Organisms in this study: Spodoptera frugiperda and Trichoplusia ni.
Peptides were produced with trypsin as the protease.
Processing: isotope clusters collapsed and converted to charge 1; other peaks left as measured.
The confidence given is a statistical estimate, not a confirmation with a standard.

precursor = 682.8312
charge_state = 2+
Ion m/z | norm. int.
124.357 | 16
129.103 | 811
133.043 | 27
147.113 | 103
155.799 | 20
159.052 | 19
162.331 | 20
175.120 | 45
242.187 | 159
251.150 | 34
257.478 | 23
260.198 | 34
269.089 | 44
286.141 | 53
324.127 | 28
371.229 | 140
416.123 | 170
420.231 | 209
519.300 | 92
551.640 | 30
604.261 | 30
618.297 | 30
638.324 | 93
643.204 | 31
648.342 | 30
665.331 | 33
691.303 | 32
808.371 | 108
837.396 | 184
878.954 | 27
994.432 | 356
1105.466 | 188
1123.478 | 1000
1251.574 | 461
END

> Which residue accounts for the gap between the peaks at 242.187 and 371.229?
The distance between the peaks is 129.042, which fits the residue mass of glutamate (E), 129.043.

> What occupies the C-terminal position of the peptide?
Lysine, written K.

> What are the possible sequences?
#1 LKEGEC[Carbamidomethyl]EVC[Carbamidomethyl]IK | confident, 99%

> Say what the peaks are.
- y1-H2O, 129.103
- imm(C(cam)), 133.043
- y1, 147.113
- b2, 242.187
- y2, 260.198
- b3, 371.229
- y3, 420.231
- y4, 519.300
- y5, 648.342
- y6, 808.371
- y8, 994.432
- b9, 1105.466
- y9, 1123.478
- y10, 1251.574

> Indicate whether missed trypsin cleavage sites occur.
1, C-terminal to K2.

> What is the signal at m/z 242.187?
The peak at m/z 242.187 comes from b2, that is, the first 2 residues (LK), charge 1+.

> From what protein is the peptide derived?
Mesencephalic astrocyte-derived neurotrophic factor homolog (LOC113492134, A0A7E5VAF4, Trichoplusia ni), residues 22 to 32.

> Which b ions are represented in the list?
b2, b3 and b9.